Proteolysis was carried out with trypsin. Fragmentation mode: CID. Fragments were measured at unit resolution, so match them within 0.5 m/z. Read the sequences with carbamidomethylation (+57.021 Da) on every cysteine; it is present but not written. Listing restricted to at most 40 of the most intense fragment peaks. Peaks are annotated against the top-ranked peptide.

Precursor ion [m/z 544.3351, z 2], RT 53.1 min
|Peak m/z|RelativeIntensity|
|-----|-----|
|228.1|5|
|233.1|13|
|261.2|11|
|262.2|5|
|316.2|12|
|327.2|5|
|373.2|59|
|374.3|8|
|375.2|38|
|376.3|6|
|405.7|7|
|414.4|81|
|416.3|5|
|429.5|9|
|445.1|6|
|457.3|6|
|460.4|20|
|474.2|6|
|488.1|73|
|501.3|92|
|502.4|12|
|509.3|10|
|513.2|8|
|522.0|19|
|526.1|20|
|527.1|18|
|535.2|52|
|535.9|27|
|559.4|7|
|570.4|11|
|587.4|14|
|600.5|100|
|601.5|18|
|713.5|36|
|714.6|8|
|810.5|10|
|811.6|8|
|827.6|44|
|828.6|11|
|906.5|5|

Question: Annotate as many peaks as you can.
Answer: 233.1 -> a2, 261.2 -> b2, 373.2 -> y3, 374.3 -> y3 iso1, 375.2 -> b3, 376.3 -> b3 iso1, 414.4 -> y7 2+, 457.3 -> b8 2+, 488.1 -> y8 2+, 501.3 -> y4, 502.4 -> y4 iso1, 535.2 -> precursor-H2O 2+, 559.4 -> a5, 570.4 -> b5-NH3, 587.4 -> b5, 600.5 -> y5, 601.5 -> y5 iso1, 713.5 -> y6, 714.6 -> y6 iso1, 810.5 -> y7-NH3, 827.6 -> y7, 828.6 -> y7 iso1

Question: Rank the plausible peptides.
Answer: LFNLVKPTR
Probability correct: 0.99

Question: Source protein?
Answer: Pantothenate synthetase (panC, P52998), residues 135 to 143.

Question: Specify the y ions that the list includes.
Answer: y3, y4, y5, y6, y7 and y8.

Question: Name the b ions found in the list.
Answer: b2, b3, b5 and b8.